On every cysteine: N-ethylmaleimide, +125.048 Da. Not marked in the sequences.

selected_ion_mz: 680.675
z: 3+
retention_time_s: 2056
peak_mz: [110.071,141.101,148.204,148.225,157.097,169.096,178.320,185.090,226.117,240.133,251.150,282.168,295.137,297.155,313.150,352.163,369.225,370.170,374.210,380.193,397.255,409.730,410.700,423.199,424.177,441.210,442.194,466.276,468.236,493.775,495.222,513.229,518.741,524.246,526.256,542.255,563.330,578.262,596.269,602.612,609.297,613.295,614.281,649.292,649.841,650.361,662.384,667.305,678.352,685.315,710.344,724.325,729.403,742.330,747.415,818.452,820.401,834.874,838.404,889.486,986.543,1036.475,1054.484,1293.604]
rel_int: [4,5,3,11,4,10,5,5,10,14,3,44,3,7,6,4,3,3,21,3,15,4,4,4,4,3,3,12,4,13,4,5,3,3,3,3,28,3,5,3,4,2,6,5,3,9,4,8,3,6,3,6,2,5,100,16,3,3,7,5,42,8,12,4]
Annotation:
369.23	y3
466.28	y4
563.33	y5
282.17	y5^2+
650.36	y6
747.42	y7
374.21	y7^2+
818.45	y8
409.73	y8^2+
889.49	y9
986.54	y10
493.78	y10^2+
649.84	y13^2+
678.35	y14^2+
442.19	b4
513.23	b5
614.28	b6
685.32	b7
742.33	b8
1054.48	b11
1293.60	b14
729.40	y7-18
424.18	b4-18
495.22	b5-18
596.27	b6-18
667.31	b7-18
724.33	b8-18
1036.48	b11-18
141.10	internal PA-28
157.10	internal SP-28
169.10	internal PA
185.09	internal SP
226.12	internal PQ
240.13	internal PAA
295.14	internal SPQ-18
297.16	internal PQA
313.15	internal SPQ
370.17	internal GPSQ
Leading candidate: ESPQATAGPSQPAAPSPPPPR (99%)
Formula: C88H138N26O30
Calculated monoisotopic mass: 2039.0072 Da
Explained intensity: 80%
Backbone bonds with an ion: 13 of 20
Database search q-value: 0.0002
Neutral mass: 2039.003 Da
Residues the ladder does not order: E1-Q4, P9-Q11, P19-R21

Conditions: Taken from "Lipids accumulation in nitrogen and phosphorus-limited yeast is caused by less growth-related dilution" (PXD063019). Species listed for the study: Yarrowia lipolytica and Rhodotorula toruloides. Recorded for this sample: strain: IFO0880; material: cells; method: label-free data-dependent acquisition, Orbitrap Fusion Lumos. Proteolysis: trypsin. Precursors were fragmented using HCD.